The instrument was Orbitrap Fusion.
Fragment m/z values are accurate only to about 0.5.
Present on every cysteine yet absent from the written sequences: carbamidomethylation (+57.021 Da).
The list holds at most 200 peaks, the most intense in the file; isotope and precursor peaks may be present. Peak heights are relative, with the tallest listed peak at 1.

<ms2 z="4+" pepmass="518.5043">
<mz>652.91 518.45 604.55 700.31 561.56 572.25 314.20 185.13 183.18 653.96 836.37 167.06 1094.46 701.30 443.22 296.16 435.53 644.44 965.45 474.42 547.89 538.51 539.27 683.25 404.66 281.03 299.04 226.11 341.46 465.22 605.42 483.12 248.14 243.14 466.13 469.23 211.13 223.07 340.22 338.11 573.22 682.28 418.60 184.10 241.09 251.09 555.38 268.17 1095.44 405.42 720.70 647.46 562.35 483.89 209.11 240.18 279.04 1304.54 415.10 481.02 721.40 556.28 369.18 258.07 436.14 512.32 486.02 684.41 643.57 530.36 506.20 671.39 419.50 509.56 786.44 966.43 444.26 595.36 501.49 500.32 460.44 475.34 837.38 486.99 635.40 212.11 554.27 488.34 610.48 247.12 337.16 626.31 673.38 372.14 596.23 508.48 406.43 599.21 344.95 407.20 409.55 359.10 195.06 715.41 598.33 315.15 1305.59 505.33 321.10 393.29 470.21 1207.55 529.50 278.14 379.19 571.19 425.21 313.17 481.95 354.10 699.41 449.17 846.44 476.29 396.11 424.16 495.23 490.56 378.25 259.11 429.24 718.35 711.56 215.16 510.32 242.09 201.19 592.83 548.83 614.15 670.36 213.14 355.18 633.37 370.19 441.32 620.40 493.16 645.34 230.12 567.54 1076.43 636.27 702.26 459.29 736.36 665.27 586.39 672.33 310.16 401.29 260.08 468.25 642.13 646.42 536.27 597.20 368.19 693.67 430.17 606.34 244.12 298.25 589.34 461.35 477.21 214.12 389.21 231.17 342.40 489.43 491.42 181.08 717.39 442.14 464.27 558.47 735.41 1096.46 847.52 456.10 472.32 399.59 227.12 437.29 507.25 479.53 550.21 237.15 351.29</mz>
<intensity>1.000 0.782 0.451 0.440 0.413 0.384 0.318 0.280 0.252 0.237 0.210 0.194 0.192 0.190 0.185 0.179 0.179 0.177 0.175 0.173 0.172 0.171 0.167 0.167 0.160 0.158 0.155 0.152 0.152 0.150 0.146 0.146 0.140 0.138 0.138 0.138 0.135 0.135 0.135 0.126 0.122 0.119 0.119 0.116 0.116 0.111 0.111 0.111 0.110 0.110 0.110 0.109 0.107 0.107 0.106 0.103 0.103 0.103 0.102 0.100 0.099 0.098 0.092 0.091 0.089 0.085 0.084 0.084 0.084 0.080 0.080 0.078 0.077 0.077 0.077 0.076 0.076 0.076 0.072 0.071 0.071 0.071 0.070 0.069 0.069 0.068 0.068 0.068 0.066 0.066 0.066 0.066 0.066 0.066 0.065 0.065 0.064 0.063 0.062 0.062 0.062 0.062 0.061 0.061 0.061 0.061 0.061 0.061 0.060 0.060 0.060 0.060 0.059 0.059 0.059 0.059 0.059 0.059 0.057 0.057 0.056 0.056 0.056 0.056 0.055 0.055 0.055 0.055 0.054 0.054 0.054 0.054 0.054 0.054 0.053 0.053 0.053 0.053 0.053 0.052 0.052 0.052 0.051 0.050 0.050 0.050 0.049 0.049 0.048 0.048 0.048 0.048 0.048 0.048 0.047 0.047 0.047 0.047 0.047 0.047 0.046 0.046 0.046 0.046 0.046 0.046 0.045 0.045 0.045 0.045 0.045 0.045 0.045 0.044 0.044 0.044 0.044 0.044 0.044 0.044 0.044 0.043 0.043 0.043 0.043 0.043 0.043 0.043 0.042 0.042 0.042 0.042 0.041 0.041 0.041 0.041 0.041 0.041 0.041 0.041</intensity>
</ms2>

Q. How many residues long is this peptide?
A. Peptide length = 16 residues.

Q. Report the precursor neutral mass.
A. 2069.988 Da, i.e. (m/z − 1.00728) × 4.

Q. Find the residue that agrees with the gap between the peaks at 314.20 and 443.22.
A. Between the peaks lies a gap of 129.02, matching glutamate (E), for which the residue mass is 129.04.

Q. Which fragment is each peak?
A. 185.13 -> y(1), 215.16 -> a(2), 226.11 -> b(2)-NH3, 243.14 -> b(2), 296.16 -> y(2)-H2O, 314.20 -> y(2), 372.14 -> b(3), 443.22 -> y(3), 444.26 -> y(3) isotope, 547.89 -> y(8)++, 572.25 -> y(4), 573.22 -> y(4) isotope, 604.55 -> y(9)++, 652.91 -> y(10)++, 682.28 -> y(5)-H2O, 683.25 -> y(5)-NH3, 684.41 -> y(5)-NH3 isotope, 700.31 -> y(5), 701.30 -> y(5) isotope, 836.37 -> y(6), 837.38 -> y(6) isotope, 965.45 -> y(7), 966.43 -> y(7) isotope, 1094.46 -> y(8), 1095.44 -> y(8) isotope, 1207.55 -> y(9), 1304.54 -> y(10), 1305.59 -> y(10) isotope

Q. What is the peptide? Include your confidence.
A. NQEQMK(+8)PLEEK(+8)QEEER(+10), probability 99%

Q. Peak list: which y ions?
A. y1, y2, y3, y4, y5, y6, y7, y8, y9 and y10.

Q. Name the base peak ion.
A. Ion: y(10)++. m/z: 652.91. Corresponds to the last 10 residues (PLEEKQEEER), charge 2+.

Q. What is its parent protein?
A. 26S proteasome regulatory subunit 4 (PSMC1, P62191), residues 81 to 96.